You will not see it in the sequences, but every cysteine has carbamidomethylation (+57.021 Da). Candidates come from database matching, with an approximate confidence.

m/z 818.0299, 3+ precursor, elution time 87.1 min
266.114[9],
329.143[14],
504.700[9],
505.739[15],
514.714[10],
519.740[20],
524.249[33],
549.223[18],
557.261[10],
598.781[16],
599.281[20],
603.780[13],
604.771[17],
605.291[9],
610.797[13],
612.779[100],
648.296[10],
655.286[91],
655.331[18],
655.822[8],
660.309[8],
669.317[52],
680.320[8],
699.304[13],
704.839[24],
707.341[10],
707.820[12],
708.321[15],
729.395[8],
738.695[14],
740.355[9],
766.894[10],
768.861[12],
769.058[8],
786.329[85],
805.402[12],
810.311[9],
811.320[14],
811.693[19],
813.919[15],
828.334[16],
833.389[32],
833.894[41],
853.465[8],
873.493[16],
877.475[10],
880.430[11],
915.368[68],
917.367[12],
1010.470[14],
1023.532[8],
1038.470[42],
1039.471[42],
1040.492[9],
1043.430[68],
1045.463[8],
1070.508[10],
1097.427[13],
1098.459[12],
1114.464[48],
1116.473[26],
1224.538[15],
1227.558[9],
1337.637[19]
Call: LDNCHSTPLWLAQEMMDYAR selected as M+1
Confidence in the match: very likely, 90%
Not ruled out: -
Intensity explained: 68%
Precursor neutral mass: 2451.068 Da (M+1 peak)
Fragment matches: b9^2 at 519.740, y4 at 524.249, y9-NH3^2 at 549.223, b10-H2O^2 at 603.780, b10^2 at 612.779, y5 at 655.286, b11-H2O^2 at 660.309, b11^2 at 669.317, b12^2 at 704.839, b13^2 at 768.861, y6 at 786.329, b7-H2O at 810.311, b7-H2O isotope at 811.320, precursor-H2O^3 at 811.693, b7 at 828.334, b14^2 at 833.389, b14^2 isotope at 833.894, y7 at 915.368, a9 at 1010.470, b9 at 1038.470, b9 isotope at 1039.471, y8 at 1043.430, y9-NH3 at 1097.427, y9 at 1114.464, b10 at 1224.538, y10 at 1227.558, b11 at 1337.637

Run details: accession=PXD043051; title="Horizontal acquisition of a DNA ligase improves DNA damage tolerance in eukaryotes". Species: Adineta vaga. Cleaved with trypsin. Recorded on timsTOF Pro.